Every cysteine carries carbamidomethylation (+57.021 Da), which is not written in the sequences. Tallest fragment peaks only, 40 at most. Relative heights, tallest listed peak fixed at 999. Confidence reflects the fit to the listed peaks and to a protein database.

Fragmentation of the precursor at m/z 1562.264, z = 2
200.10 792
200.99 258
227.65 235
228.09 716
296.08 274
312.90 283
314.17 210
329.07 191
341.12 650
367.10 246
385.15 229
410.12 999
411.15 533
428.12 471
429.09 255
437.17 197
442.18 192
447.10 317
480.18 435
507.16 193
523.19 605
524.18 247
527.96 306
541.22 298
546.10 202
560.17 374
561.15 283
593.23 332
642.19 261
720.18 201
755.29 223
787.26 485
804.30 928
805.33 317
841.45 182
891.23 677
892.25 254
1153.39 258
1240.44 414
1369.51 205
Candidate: NILSLMDVPSTVLADNAESFDSPNLGEFK (90%)
Molecular formula: C137H215N33O48S
Backbone bonds with an ion: 11 of 28
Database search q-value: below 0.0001
Protein: Nitrogenase molybdenum-iron protein beta chain (nifK, O84930)
Organism: Trichodesmium erythraeum
Residues the ladder does not order: N1-I2, M6-D7, V8-A17, S19-D21, P23-N24, G26-K29
Annotated peaks: [(200.10, "a2"), (228.09, "b2"), (341.12, "b3"), (410.12, "b4-H2O"), (428.12, "b4"), (480.18, "y4"), (523.19, "b5-H2O"), (541.22, "b5"), (593.23, "y5"), (787.26, "b7"), (804.30, "y7"), (805.33, "y7 iso1"), (891.23, "y8"), (892.25, "y8 iso1"), (1153.39, "y10 or b11-H2O"), (1240.44, "y11"), (1369.51, "y12")]

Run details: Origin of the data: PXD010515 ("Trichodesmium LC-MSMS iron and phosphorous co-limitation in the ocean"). The sample derives from Trichodesmium erythraeum IMS101. Cleavage enzyme: trypsin. Measured on Orbitrap Fusion. Expect fragment mass errors of up to 0.5 m/z.